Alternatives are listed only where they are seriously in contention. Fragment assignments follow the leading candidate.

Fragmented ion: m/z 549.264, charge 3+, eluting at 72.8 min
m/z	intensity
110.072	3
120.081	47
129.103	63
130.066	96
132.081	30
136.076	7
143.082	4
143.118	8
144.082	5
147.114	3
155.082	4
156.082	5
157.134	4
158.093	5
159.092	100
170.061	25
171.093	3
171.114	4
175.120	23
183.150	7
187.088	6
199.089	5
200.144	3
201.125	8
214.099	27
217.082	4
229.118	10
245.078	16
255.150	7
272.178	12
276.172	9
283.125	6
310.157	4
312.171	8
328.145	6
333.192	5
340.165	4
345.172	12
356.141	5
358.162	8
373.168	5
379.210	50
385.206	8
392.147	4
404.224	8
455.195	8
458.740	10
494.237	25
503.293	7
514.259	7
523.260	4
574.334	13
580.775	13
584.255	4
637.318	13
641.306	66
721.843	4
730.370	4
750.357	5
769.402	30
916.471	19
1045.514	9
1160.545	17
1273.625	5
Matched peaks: 175.120: y1; 379.210: y3; 494.237: y4; 641.306: y5; 769.402: y6; 385.206: y6++; 916.471: y7; 458.740: y7++; 1045.514: y8; 523.260: y8++; 1160.545: y9; 580.775: y9++; 1273.625: y10; 637.318: y10++; 373.168: b2; 158.093: y1-NH3; 514.259: y8-H2O++; 721.843: y11-NH3++; 345.172: a2; 201.125: int(LD-CO); 217.082: int(DE-CO); 229.118: int(LD); 245.078: int(DE); 276.172: int(FK); 358.162: int(LDE); 392.147: int(DEF); 120.081: F immonium; 159.092: W immonium
Call: WWLDEFKFDGFR (very strong)
Modifications: none
Theoretical neutral mass: 1644.7725 Da
Explained intensity: 56%
Backbone bonds with an ion: 9 of 11
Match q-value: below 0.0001
Stretches of unproven order: G10-F11

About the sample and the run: The sample was digested using trypsin. Fragmentation type: HCD.